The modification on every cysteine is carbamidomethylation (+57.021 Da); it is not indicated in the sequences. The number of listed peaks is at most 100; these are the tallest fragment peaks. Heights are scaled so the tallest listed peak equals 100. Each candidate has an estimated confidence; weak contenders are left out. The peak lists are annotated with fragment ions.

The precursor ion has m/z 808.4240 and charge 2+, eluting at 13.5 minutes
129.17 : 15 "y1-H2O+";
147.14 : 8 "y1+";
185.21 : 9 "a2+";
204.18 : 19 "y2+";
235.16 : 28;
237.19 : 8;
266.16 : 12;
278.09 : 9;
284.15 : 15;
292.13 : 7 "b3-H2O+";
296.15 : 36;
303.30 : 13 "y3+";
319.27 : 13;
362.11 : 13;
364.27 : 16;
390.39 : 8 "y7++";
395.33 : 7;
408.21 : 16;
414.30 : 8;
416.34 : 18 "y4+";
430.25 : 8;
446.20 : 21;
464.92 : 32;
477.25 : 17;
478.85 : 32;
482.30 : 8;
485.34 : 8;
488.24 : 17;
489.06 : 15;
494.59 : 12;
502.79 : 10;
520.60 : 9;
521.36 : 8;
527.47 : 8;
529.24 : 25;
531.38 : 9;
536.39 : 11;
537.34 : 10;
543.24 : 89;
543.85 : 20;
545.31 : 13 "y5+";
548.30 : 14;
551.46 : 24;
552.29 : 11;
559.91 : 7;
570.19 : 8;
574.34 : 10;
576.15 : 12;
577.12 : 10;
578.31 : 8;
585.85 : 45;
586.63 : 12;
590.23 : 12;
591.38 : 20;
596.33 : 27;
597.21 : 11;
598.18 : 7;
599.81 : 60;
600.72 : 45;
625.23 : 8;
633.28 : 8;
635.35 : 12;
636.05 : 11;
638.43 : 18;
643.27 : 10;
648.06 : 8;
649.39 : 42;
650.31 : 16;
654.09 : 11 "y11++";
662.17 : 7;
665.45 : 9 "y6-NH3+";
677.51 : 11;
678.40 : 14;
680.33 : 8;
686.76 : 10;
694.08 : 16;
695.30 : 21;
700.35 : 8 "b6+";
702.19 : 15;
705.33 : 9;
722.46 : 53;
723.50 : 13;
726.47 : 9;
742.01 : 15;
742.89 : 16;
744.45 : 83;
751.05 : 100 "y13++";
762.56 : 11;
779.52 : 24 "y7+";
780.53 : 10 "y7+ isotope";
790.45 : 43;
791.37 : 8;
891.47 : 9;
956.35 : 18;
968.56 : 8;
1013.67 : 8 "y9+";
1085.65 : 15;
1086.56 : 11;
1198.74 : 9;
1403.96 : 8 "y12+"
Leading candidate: DPPHRPHPHELVGK (confidence 99%)
Modified residues: none; Molecular formula: C72H110N24O19; Calculated mass: 1614.8379 Da; Matched intensity: 16%; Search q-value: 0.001; Measured neutral mass: 1614.833 Da; Residues the ladder does not order: H4-R5, P8-H9

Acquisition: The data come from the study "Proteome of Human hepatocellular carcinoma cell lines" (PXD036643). The sample was taken from Homo sapiens. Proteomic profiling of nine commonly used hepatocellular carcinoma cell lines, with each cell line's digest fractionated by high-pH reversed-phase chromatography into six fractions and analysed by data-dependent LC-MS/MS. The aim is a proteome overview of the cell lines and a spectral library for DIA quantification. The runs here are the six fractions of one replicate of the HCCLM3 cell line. The sample: run type: fraction series; strain: HCCLM3; material: cultured cells; health: hepatocellular carcinoma; medium: DMEM with 10% fetal bovine serum; extract: whole-cell lysate tryptic peptides, high-pH reversed-phase fractionated; fraction: 3. Proteins were proteolysed with trypsin. Instrument used: Q Exactive HF. Fragmentation used: HCD. MS2 resolution: low (0.5 m/z tolerance).